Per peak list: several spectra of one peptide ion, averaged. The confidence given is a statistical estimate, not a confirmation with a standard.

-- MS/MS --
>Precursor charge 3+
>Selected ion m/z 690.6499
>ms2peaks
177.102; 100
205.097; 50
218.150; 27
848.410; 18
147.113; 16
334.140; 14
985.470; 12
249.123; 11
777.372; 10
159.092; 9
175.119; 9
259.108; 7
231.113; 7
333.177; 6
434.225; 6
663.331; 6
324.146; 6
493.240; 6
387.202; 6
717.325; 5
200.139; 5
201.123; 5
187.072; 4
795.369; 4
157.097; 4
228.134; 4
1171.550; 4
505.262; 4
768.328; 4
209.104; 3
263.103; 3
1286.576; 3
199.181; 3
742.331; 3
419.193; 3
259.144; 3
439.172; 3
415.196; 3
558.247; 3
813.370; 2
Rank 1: GFEFGVFDWHANGTATDAK
Confidence in the match: 99%
Elemental formula: C95H128N24O29 | Calculated mass: 2068.9279 Da | Backbone bonds with an ion: 15 of 18 | Protein's organism: Escherichia coli
Fragment ions:
| m/z | ion |
|---|---|
| 177.102 | a2 |
| 205.097 | b2 |
| 218.150 | y2 |
| 848.410 | y9 |
| 147.113 | y1 |
| 334.140 | b3 |
| 985.470 | y10 |
| 777.372 | y8 |
| 159.092 | Imm-W |
| 333.177 | y3 |
| 434.225 | y4 |
| 663.331 | y7 |
| 324.146 | internal WH |
| 493.240 | y10++ |
| 717.325 | y13++ |
| 200.139 | y2-H2O |
| 201.123 | y2-NH3 |
| 187.072 | internal DA |
| 795.369 | y15++ |
| 157.097 | internal GV |
| 1171.550 | y11 |
| 505.262 | y5 |
| 209.104 | y4-NH3++ |
| 263.103 | internal FD |
| 1286.576 | y12 |
| 419.193 | internal GVFD |
| 439.172 | internal DWH |

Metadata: Taxonomy: Escherichia coli. The fragmentation method was HCD.